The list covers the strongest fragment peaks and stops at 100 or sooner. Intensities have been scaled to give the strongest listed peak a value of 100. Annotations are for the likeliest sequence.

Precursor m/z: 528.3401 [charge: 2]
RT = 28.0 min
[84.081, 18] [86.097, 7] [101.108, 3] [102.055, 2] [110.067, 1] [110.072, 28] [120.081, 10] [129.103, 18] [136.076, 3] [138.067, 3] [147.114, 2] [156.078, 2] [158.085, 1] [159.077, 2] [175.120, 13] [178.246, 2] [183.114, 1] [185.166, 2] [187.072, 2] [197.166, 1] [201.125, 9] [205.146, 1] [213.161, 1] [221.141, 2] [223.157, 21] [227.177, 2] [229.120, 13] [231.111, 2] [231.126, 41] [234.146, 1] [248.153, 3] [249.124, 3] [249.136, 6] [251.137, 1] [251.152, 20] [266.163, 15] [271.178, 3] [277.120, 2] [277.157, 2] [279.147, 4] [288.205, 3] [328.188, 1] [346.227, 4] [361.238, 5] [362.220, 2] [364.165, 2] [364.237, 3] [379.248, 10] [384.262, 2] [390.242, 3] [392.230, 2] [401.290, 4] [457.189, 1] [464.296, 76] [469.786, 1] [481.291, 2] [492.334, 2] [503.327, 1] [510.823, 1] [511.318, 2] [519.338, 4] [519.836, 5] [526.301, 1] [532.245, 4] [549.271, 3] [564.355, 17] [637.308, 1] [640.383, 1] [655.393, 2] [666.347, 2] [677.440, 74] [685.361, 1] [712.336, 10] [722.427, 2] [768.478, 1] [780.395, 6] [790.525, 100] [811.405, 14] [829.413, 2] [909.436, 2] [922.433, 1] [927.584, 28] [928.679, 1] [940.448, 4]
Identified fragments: y1 = 175.120, y2 = 288.205, y3 = 401.290, y4 = 564.355, y5 = 677.440, y6 = 790.525, y7 = 927.584, y7^2 = 464.296, b2 = 266.163, b3 = 379.248, b4 = 492.334, b5 = 655.393, b6 = 768.478, y2-NH3 = 271.178, y3-NH3 = 384.262, b2-H2O = 248.153, b2-NH3 = 249.136, b3-H2O = 361.238, b3-NH3 = 362.220, a1 = 101.108, parent-H2O^2 = 519.338, parent-NH3^2 = 519.836, internal HI-CO = 223.157, internal IL = 227.177, internal HI = 251.152, internal LY = 277.157, internal HIL = 364.237, internal ILY = 390.242, internal ILYI = 503.327, K-NH3 immonium = 84.081, L/I immonium = 86.097, H immonium = 110.072, Y immonium = 136.076
Putative IDs:
- KHILYIIR, secure
Elemental formula: C51H86N14O10
Theoretical neutral mass: 1054.6651 Da
Explained intensity: 71%
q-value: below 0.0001
Neutral mass: 1054.666 Da
Order taken from the database: none

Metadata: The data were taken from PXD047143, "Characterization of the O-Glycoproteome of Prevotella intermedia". Organism of origin: Prevotella intermedia ATCC 25611 = DSM 20706. Sample details: strain: ATCC 25611. Digest: trypsin. The mass spectrometer was Orbitrap Fusion Lumos.